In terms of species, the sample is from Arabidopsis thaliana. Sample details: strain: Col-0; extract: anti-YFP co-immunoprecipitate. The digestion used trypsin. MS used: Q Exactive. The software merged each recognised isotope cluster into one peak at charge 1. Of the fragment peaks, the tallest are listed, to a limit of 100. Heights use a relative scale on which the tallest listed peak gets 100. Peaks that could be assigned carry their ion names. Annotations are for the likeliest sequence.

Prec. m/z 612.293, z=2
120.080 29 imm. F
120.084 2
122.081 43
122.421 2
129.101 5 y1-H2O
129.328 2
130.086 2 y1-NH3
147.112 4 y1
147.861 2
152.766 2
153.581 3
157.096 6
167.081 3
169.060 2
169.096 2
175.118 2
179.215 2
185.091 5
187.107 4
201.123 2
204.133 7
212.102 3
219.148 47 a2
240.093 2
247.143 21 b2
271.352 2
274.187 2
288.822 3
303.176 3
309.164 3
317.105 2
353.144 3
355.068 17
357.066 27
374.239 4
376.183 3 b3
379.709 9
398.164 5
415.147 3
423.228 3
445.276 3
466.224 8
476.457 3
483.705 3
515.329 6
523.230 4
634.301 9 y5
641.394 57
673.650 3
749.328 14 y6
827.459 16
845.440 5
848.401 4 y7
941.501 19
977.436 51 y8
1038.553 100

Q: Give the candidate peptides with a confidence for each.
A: FVEVDEEQTK
Estimated probability: 99%

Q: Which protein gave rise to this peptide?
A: Small ribosomal subunit protein bS1c (RPS1, Q93VC7), residues 236 to 245; number of other genes with the same peptide: 2.